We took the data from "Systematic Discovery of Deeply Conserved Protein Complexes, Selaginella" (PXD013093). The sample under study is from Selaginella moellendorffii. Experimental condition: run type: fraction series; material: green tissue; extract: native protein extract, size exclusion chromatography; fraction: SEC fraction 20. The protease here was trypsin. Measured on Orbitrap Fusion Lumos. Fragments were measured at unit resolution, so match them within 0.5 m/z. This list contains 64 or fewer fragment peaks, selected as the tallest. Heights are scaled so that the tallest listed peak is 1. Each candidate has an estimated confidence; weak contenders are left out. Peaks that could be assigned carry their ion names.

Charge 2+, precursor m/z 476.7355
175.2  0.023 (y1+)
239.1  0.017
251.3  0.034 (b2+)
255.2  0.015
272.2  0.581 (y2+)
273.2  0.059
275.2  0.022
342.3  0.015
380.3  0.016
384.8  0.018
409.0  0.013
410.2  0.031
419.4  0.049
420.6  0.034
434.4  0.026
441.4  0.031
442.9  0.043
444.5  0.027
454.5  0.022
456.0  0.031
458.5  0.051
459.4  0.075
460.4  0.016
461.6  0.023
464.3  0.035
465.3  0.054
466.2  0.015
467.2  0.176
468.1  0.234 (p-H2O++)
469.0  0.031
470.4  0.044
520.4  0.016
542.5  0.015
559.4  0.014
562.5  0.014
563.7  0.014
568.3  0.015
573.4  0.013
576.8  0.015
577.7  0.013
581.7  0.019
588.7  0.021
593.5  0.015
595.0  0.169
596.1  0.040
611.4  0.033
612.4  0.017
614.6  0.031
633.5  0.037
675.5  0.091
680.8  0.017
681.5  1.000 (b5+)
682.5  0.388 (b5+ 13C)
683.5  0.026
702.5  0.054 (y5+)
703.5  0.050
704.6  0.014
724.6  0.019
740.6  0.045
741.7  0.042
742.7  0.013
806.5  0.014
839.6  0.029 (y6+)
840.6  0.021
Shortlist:
* IHEWDPR: 0.75